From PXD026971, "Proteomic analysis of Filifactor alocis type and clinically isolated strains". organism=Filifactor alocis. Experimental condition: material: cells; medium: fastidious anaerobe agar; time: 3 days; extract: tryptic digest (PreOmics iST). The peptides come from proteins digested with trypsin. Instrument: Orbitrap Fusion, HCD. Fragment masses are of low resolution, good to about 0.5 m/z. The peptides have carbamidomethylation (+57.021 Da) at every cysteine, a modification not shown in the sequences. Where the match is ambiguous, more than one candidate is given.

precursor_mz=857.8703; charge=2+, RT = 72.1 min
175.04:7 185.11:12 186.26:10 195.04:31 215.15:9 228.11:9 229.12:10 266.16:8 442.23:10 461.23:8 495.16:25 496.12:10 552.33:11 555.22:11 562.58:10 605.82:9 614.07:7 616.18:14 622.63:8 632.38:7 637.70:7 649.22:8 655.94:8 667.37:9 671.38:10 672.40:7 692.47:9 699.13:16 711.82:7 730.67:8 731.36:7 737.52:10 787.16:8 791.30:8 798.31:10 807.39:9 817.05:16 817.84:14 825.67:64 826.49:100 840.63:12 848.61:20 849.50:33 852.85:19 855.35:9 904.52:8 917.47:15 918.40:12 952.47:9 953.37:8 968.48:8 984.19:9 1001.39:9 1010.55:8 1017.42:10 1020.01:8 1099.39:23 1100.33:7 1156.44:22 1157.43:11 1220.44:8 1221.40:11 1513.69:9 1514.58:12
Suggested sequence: HGANDGFVADDFFM(ox)R [almost certain]
Molecular formula: C75H103N21O24S
Theoretical neutral mass: 1713.7206 Da
Precursor mass error: +3.2 ppm
Share of listed intensity explained: 23%
Bond coverage: 9 of 14
Protein match: Uncharacterized protein (HMPREF0389_00797, D6GQ22)
Species: Filifactor alocis
Stretches of unproven order: H1-G2, N4-D5, A9-D10, F12-M14
Explained peaks:
175.04 7 y1
185.11 12 n/a
186.26 10 n/a
195.04 31 b2
215.15 9 n/a
228.11 9 n/a
229.12 10 n/a
266.16 8 b3
442.23 10 n/a
461.23 8 n/a
495.16 25 b5
496.12 10 b5 isotope
552.33 11 b6
555.22 11 n/a
562.58 10 n/a
605.82 9 n/a
614.07 7 n/a
616.18 14 y4
622.63 8 n/a
632.38 7 n/a
637.70 7 n/a
649.22 8 n/a
655.94 8 n/a
667.37 9 n/a
671.38 10 n/a
672.40 7 n/a
692.47 9 n/a
699.13 16 b7
711.82 7 n/a
730.67 8 n/a
731.36 7 y5
737.52 10 n/a
787.16 8 n/a
791.30 8 n/a
798.31 10 b8
807.39 9 n/a
817.05 16 n/a
817.84 14 n/a
825.67 64 n/a
826.49 100 n/a
840.63 12 n/a
848.61 20 n/a
849.50 33 n/a
852.85 19 n/a
855.35 9 n/a
904.52 8 n/a
917.47 15 y7
918.40 12 n/a
952.47 9 n/a
953.37 8 n/a
968.48 8 n/a
984.19 9 b10
1001.39 9 n/a
1010.55 8 n/a
1017.42 10 n/a
1020.01 8 n/a
1099.39 23 b11
1100.33 7 b11 isotope
1156.44 22 n/a
1157.43 11 n/a
1220.44 8 y10
1221.40 11 n/a
1513.69 9 n/a
1514.58 12 n/a